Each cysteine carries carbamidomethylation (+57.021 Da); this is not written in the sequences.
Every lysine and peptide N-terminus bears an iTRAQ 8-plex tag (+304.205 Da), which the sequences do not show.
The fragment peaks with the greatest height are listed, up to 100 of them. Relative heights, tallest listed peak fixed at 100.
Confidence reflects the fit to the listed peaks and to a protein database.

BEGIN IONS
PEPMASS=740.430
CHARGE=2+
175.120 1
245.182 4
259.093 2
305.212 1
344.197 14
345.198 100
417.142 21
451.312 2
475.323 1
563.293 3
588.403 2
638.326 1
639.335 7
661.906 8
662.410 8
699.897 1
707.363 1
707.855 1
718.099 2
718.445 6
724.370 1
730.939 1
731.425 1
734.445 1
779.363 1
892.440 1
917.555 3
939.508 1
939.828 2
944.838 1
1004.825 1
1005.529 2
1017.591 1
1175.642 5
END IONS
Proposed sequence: GLLITDTTWR [fairly confident]
Molecular formula: C60[13C]7H110N17[15N]O19 | Monoisotopic mass: 1478.8400 Da | Intensity explained: 8% | Bonds covered: 5 of 9 | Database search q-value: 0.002 | Stretches of unproven order: G1-L2, T5-D6, T7-W9
What each peak is: y1 at 175.120, tag ion at 305.212, b2 at 475.323, y4 at 563.293, b3 at 588.403, prec-18^2 at 731.425, y6 at 779.363, y7 at 892.440, b6 at 917.555, y8 at 1005.529

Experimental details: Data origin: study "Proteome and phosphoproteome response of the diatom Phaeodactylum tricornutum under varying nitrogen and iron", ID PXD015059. The sample was sourced from Phaeodactylum tricornutum. Trypsin digestion, iTRAQ 8-plex labelling, fractionation, IMAC phosphopeptide enrichment for phospho runs, LC-MS/MS on LTQ Orbitrap Velos or Velos Pro. Sample conditions: material: cells. Enzyme: trypsin. The data come from LTQ Orbitrap Velos.